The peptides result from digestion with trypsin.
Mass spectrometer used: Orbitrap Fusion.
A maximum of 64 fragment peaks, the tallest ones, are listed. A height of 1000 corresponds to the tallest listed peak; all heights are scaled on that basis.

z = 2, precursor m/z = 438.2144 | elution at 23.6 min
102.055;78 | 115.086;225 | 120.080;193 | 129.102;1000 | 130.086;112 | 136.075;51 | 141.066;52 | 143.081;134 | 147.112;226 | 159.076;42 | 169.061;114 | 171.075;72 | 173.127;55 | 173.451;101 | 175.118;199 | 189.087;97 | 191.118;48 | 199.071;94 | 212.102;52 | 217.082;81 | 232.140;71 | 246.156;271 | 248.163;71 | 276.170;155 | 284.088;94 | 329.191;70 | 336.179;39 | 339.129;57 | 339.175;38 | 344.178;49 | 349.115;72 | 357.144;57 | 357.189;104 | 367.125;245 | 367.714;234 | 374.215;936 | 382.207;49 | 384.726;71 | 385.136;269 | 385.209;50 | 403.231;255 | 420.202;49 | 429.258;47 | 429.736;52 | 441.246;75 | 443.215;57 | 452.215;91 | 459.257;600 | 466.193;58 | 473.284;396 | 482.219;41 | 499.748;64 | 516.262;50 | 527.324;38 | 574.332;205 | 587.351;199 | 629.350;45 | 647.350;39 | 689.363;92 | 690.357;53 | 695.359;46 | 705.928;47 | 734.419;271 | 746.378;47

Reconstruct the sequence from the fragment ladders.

Precursor m/z = 438.2144, charge = 2+, neutral mass = 874.414 Da.

y ladder (C-terminus first), start = water + proton (19.018):
y1 175.118: +156.100 = R
y2 246.156: +71.038 = A
y3 374.215: +128.059 = Q
y4 473.284: +99.069 = V
y5 574.332: +101.048 = T
y6 689.363: +115.031 = D
y7 746.378: +57.015 = G
From the final y ion to the full peptide (MH+): 129.04 = E

Peptide match EGDTVQAR; calc. mass 874.414 Da.

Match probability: 0.99
Marked peaks: 102.06 [a1], 159.08 [a2], 169.06 [b2-H2O], 175.12 [y1], 246.16 [y2], 284.09 [b3-H2O], 336.18 [y6-H2O++], 357.19 [y3-NH3], 374.22 [y3], 385.14 [b4-H2O], 473.28 [y4], 574.33 [y5], 689.36 [y6], 746.38 [y7]